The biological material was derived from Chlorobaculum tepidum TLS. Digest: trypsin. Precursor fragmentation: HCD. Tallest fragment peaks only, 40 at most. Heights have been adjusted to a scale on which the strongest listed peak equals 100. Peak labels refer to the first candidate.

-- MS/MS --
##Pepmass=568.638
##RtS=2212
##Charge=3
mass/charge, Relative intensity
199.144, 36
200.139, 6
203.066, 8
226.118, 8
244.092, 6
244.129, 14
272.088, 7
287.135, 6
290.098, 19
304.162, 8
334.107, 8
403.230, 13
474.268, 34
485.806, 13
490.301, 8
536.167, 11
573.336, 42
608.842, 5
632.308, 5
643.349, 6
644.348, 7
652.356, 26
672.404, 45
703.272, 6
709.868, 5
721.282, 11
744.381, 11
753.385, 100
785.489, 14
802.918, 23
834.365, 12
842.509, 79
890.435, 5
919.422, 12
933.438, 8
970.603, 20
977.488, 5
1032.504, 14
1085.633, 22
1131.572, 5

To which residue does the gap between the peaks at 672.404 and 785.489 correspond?
A difference of 113.085 is observed; it matches leucine or isoleucine (L/I), residue mass 113.084.

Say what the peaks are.
199.144 -> b2 | 203.066 -> internal-SD | 244.129 -> internal-DK | 272.088 -> internal-SDS-H2O | 287.135 -> y2-NH3 | 290.098 -> internal-SDS | 304.162 -> y2 | 334.107 -> internal-DSM | 403.230 -> y3 | 474.268 -> y4 | 485.806 -> y9^2 | 573.336 -> y5 | 608.842 -> y11^2 | 643.349 -> y12-H2O^2 | 652.356 -> y12^2 | 672.404 -> y6 | 709.868 -> y13^2 | 744.381 -> y14-H2O^2 | 753.385 -> y14^2 | 785.489 -> y7 | 802.918 -> y15^2 | 842.509 -> y8 | 919.422 -> b9 | 970.603 -> y9 | 1032.504 -> b10 | 1085.633 -> y10 | 1131.572 -> b11

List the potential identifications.
1) VVSDSMDKGIVVAVER, confident, 99%

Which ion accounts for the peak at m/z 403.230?
That's y3 at m/z 403.230, in other words the last 3 residues (VER), charge 1+.

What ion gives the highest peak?
The annotation at m/z 753.385 is y14^2, which stands for the last 14 residues (SDSMDKGIVVAVER), charge 2+.

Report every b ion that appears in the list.
b2, b9, b10 and b11.

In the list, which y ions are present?
y2, y3, y4, y5, y6, y7, y8, y9, y10, y11, y12, y13, y14 and y15.